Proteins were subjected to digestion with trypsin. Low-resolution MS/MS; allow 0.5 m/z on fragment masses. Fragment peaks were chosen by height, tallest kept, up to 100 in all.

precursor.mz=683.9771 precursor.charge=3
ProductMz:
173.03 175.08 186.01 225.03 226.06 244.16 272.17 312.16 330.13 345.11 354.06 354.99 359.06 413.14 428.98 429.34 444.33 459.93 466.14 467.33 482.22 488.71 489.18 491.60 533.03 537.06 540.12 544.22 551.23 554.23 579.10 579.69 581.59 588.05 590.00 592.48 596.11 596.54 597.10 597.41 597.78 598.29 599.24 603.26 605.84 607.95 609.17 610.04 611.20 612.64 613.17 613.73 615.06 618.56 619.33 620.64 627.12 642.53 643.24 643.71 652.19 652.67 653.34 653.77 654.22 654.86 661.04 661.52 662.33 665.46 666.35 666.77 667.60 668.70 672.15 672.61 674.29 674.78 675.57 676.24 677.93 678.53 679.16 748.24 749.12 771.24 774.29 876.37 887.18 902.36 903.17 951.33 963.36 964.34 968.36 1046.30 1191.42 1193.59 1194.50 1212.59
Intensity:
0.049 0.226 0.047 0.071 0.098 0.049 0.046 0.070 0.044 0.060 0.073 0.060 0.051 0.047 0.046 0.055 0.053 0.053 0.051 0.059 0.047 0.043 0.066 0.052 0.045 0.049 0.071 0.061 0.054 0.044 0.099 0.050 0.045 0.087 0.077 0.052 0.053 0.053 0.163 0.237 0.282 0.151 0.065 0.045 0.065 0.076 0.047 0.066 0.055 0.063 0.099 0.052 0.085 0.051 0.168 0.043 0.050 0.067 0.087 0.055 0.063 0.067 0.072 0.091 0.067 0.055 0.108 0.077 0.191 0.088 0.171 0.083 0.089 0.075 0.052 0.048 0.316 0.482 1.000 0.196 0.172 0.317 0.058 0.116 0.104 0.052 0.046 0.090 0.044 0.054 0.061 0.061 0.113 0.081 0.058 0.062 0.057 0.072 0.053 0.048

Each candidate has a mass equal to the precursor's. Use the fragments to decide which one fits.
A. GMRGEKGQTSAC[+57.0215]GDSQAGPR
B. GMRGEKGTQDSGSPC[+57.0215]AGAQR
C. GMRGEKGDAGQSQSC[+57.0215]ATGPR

Answer: C

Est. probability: 99%
Matched peaks: 175.08 y1, 272.17 y2, 748.24 y7, 876.37 y8, 963.36 y9, 345.11 b3, 902.36 b9, 588.05 b12++, 413.14 y4-NH3, 677.93 parent-H2O+++, 964.34 y9 iso1